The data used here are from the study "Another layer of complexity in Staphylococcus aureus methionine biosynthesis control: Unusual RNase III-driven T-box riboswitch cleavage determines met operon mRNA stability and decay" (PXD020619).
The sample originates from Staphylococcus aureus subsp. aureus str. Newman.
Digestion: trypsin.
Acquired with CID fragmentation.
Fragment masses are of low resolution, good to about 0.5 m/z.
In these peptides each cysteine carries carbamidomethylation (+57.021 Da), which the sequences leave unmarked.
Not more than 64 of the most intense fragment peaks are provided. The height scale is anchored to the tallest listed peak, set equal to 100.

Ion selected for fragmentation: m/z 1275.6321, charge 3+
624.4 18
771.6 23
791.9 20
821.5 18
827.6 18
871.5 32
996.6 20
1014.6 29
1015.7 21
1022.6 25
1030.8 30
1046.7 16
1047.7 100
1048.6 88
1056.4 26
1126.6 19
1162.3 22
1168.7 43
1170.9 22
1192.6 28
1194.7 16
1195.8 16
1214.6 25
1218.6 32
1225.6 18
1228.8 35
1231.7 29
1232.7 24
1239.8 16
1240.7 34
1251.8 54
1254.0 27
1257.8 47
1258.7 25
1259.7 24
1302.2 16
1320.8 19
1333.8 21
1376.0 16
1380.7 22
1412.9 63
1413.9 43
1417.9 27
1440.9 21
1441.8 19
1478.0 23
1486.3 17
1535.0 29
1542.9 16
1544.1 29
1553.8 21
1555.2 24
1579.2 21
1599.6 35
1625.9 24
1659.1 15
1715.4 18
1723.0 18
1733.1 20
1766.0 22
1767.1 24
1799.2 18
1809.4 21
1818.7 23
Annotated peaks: 871.5 is y7; 1168.7 is y10 +PTV; 1412.9 is y12 +PF; 1659.1 is y14 +DM; 1030.8 is y19^2; 1194.7 is b12; 1440.9 is b14 +DM; 1553.8 is b15 +I; 1766.0 is b17 +IV; 1478.0 is b29^2; 1046.7 is b21-H2O^2; 1413.9 is y12 isotope; 1441.8 is b14 isotope; 1767.1 is b17 isotope
Top candidate: AIADAGIQPEDIDMIIVATATGDMPFPTVANMLQER[+10.0083] (90%)
Calculated monoisotopic mass: 3823.8710 Da | Matched intensity: 23% | Bonds covered: 8 of 35 | From protein: Beta-ketoacyl-[acyl-carrier-protein] synthase III (fabH, A6QFJ3) | Protein positions: 62-97 | Neutral mass: 3823.874 Da